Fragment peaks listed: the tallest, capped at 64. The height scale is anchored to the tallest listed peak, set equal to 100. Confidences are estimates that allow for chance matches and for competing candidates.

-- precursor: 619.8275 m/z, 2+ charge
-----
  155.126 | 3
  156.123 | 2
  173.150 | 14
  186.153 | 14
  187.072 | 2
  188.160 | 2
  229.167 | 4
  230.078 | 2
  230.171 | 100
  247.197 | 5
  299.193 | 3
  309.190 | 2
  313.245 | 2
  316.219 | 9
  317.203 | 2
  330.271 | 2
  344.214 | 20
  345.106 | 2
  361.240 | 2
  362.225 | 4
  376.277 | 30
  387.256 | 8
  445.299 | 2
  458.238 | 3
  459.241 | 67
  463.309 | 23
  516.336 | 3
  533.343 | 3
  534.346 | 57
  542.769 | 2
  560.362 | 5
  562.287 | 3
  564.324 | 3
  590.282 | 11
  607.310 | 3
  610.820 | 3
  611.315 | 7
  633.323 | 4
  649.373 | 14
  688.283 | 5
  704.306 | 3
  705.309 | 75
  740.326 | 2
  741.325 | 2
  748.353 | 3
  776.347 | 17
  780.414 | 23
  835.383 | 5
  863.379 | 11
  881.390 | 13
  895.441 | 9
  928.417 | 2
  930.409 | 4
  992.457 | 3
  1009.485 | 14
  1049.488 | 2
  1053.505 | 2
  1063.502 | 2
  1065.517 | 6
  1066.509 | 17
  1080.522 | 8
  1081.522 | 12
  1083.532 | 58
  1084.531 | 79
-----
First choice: (+229.16)-NDMN(+0.98)ASK(+229.16)
ID confidence: confident
Calculated monoisotopic mass: 1237.6378 Da
Intensity explained: 60%
Backbone bonds with an ion: 6 of 6
Protein: H(+)/Cl(-) exchange transporter 3 (Clcn3, P51791)
Protein positions: 476-482
Order taken from the database: none
Peaks accounted for:
-----
  155.126 | 3 <?>
  156.123 | 2 <?>
  173.150 | 14 <?>
  186.153 | 14 <?>
  187.072 | 2 <internal N(+0.98)A>
  188.160 | 2 <?>
  229.167 | 4 <?>
  230.078 | 2 <?>
  230.171 | 100 <cleaved tag>
  247.197 | 5 <?>
  299.193 | 3 <?>
  309.190 | 2 <?>
  313.245 | 2 <?>
  316.219 | 9 <a1>
  317.203 | 2 <?>
  330.271 | 2 <?>
  344.214 | 20 <b1>
  345.106 | 2 <?>
  361.240 | 2 <?>
  362.225 | 4 <?>
  376.277 | 30 <y1>
  387.256 | 8 <?>
  445.299 | 2 <y2-H2O>
  458.238 | 3 <?>
  459.241 | 67 <b2>
  463.309 | 23 <y2>
  516.336 | 3 <y3-H2O>
  533.343 | 3 <?>
  534.346 | 57 <y3>
  542.769 | 2 <?>
  560.362 | 5 <?>
  562.287 | 3 <a3>
  564.324 | 3 <?>
  590.282 | 11 <b3>
  607.310 | 3 <?>
  610.820 | 3 <parent-H2O++>
  611.315 | 7 <parent-NH3++>
  633.323 | 4 <?>
  649.373 | 14 <y4>
  688.283 | 5 <b4-NH3>
  704.306 | 3 <?>
  705.309 | 75 <b4>
  740.326 | 2 <?>
  741.325 | 2 <?>
  748.353 | 3 <a5>
  776.347 | 17 <b5>
  780.414 | 23 <y5>
  835.383 | 5 <a6>
  863.379 | 11 <b6>
  881.390 | 13 <?>
  895.441 | 9 <y6>
  928.417 | 2 <?>
  930.409 | 4 <?>
  992.457 | 3 <?>
  1009.485 | 14 <?>
  1049.488 | 2 <?>
  1053.505 | 2 <?>
  1063.502 | 2 <?>
  1065.517 | 6 <?>
  1066.509 | 17 <?>
  1080.522 | 8 <?>
  1081.522 | 12 <?>
  1083.532 | 58 <?>
  1084.531 | 79 <?>
-----

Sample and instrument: The sample derives from Mus musculus. Recorded for this sample: strain: C57BL/6J; material: pancreatic islets.